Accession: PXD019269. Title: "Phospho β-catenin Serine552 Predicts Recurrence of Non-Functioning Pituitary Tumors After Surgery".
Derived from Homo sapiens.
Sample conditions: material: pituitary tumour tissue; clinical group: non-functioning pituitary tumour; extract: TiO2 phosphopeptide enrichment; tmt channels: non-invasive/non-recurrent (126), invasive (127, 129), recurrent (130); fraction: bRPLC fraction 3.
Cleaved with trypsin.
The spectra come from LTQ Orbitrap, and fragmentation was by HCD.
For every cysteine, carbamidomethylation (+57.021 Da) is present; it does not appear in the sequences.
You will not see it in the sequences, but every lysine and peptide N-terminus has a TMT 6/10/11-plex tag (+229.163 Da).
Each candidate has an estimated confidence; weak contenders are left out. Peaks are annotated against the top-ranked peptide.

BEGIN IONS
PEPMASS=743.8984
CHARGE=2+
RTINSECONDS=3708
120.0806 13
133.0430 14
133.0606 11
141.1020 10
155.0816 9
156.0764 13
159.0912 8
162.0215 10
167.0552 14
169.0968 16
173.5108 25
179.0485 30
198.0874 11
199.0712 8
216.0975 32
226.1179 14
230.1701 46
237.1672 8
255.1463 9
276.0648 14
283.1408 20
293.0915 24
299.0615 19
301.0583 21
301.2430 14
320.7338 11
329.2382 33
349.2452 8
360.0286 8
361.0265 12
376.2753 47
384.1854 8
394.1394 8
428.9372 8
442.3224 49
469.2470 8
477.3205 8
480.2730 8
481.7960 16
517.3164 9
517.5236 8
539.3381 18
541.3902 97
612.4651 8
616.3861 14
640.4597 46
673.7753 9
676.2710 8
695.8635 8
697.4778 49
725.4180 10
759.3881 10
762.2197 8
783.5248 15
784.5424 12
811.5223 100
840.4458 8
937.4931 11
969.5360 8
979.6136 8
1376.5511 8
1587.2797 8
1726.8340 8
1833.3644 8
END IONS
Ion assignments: 179.0485 -> y1; 293.0915 -> y2; 394.1394 -> y3; 676.2710 -> y6; 329.2382 -> b1; 442.3224 -> b2; 541.3902 -> b3; 640.4597 -> b4; 697.4778 -> b5; 811.5223 -> b6; 979.6136 -> b8; 276.0648 -> y2-NH3; 301.2430 -> a1; 612.4651 -> a4; 783.5248 -> a6; 141.1020 -> PA-CO internal; 169.0968 -> PA internal; 198.0874 -> NT-H2O internal; 216.0975 -> NT internal; 283.1408 -> NPA internal; 384.1854 -> PANT internal; 133.0430 -> imm(C(cam)); 230.1701 -> whole tag
Best candidate: VIVVGNPANTNC
Conf.: 0.99
Alternative assignments: none in contention
Molecular formula: C60[13C]4H108N17[15N]O20S; Monoisotopic mass: 1485.7813 Da; Error: +0.7 ppm; Matched intensity: 58%; Backbone bonds with an ion: 10 of 11; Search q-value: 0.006; Precursor neutral mass: 1485.782 Da; Order taken from the database: P7-A8